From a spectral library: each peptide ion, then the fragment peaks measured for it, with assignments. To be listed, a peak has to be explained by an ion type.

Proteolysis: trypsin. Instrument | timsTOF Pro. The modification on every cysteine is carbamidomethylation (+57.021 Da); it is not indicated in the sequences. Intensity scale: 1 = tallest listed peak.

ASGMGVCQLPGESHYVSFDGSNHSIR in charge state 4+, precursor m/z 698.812
944.923 [1.000] y17²⁺
630.283 [0.482] y17³⁺
1119.495 [0.273] y10
770.381 [0.220] y7
289.092 [0.203] int(CQ)
1001.463 [0.200] y18²⁺
402.175 [0.179] int(CQL)
885.406 [0.152] y8
671.272 [0.149] int(PGESHY)
503.221 [0.129] b6
508.211 [0.127] int(PGESH)
936.415 [0.111] y17-NH3²⁺
896.396 [0.110] y16²⁺
385.696 [0.102] y7²⁺
759.850 [0.102] y13²⁺
512.287 [0.101] y4
1146.009 [0.101] y20²⁺ 13C
667.979 [0.095] y18³⁺
485.212 [0.095] b6-H2O
764.005 [0.089] y20³⁺
404.154 [0.085] b5
1218.570 [0.085] y11
475.228 [0.083] a6
388.162 [0.082] int(VCQ)
1032.477 [0.079] y9
1065.493 [0.076] y19²⁺
375.231 [0.076] y3
626.330 [0.072] y5
935.916 [0.072] y17-H2O²⁺
1145.502 [0.065] y20²⁺
317.122 [0.061] int(GVC)
803.866 [0.058] y14²⁺ 13C
713.358 [0.053] y6
691.321 [0.052] y12²⁺
803.365 [0.051] y14²⁺
445.180 [0.051] int(GVCQ)
560.260 [0.050] y10²⁺
610.293 [0.048] y11²⁺ 13C
609.790 [0.044] y11²⁺
347.133 [0.041] b4
773.304 [0.039] b8-H2O
868.389 [0.037] y8-NH3
645.241 [0.036] b7-H2O
Reliability: 99%

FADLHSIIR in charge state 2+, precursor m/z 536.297
625.369 [1.000] y5
488.312 [0.743] y4
853.480 [0.457] y7
738.453 [0.258] y6
924.512 [0.229] y8
401.284 [0.182] y3
334.132 [0.158] b3
427.240 [0.133] y7²⁺
607.362 [0.100] y5-H2O
671.303 [0.099] b6
271.173 [0.091] y2-NH3
418.235 [0.066] y7-H2O²⁺
313.189 [0.054] y5²⁺
453.204 [0.054] int(DLHS)
304.185 [0.051] y5-H2O²⁺
462.759 [0.051] y8²⁺
453.754 [0.046] y8-H2O²⁺
Reliability: 99%

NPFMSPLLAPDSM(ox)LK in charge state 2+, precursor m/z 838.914
706.338 [1.000] y6
777.367 [0.731] y7
577.236 [0.611] b5
1100.585 [0.522] y10
490.209 [0.348] b4
781.884 [0.258] y14²⁺
341.159 [0.224] b3-H2O
560.210 [0.208] b5-NH3
359.166 [0.198] b3
971.491 [0.191] b9
366.144 [0.166] int(FMS)
1123.616 [0.154] y11-CH4SO
463.197 [0.148] int(PFMS)
642.335 [0.144] y6-CH4SO
260.194 [0.138] y2
650.831 [0.134] y12-H2O²⁺
494.257 [0.130] y4
900.454 [0.125] b8
Reliability: 99%